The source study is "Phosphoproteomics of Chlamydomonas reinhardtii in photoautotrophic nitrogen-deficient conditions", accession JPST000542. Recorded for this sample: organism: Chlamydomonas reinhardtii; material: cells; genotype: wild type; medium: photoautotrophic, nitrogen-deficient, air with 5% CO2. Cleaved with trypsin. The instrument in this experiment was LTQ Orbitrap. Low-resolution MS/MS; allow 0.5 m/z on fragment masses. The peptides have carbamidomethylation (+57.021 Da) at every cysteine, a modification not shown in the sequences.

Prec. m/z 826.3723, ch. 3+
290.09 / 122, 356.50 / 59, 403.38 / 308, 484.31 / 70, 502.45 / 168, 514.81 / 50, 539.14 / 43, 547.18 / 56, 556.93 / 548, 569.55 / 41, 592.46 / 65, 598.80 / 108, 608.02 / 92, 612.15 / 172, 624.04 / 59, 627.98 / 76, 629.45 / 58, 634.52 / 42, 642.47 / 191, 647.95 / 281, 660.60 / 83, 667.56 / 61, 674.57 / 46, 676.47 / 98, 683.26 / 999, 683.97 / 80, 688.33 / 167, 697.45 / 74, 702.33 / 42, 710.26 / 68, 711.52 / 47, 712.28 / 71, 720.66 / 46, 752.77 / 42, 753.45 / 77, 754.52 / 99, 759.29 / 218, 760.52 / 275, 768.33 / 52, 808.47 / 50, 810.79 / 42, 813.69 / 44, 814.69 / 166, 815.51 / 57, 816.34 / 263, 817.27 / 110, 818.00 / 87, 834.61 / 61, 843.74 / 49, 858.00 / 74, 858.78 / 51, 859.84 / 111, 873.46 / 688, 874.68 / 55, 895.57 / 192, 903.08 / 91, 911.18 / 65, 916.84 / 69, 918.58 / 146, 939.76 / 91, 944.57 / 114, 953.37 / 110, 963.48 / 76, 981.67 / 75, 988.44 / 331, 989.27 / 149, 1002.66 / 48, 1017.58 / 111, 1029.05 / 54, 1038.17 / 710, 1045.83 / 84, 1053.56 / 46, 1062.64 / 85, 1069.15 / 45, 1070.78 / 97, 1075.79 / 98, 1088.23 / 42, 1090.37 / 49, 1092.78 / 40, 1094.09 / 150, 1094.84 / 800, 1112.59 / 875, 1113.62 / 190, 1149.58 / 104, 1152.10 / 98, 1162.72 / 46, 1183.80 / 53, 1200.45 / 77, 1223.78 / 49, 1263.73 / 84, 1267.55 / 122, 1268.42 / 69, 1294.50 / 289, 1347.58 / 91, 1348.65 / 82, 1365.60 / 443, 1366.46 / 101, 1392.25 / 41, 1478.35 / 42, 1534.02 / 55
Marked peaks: y2 +DR 290.09, y3 +L 403.38, y4 +V 502.45, y6 +DA 688.33, y7 +A 759.29, y8 +G 816.34, y9 +G 873.46, y10 +A 944.57, y12 +PA 1112.59, y12 2+ 556.93, y13 +A 1183.80, y13 2+ 592.46, y14 2+ +A 627.98, y17 2+ +GGA 720.66, y21 2+ 918.58, b9 642.47, b16 2+ 612.15, b17 +A 1294.50, b17 2+ 647.95, b18 +A 1365.60, b18 2+ 683.26, b23 2+ 859.84, b24 2+ +A 895.57, b26 2+ +DA 988.44, b27 2+ +V 1038.17, b28 2+ +L 1094.84, b29 2+ +D 1152.10, b17-H3PO4 2+ 598.80, b18-H3PO4 1267.55, b18-H2O 1347.58, b18-H3PO4 2+ 634.52, b23-H3PO4 2+ 810.79, b26-H3PO4 2+ 939.76, b28-H3PO4 2+ 1045.83, y8 isotope 817.27, y12 isotope 1113.62, b18-H3PO4 isotope 1268.42, b18-H2O isotope 1348.65, b18 isotope 1366.46
Suggested sequence: AAAGAAAASGGS(ph)DGGAAAPAAGGADAVLDR - 80%; alternatively AAAGAAAAS(ph)GGSDGGAAAPAAGGADAVLDR - 15%
Measured neutral mass: 2476.095 Da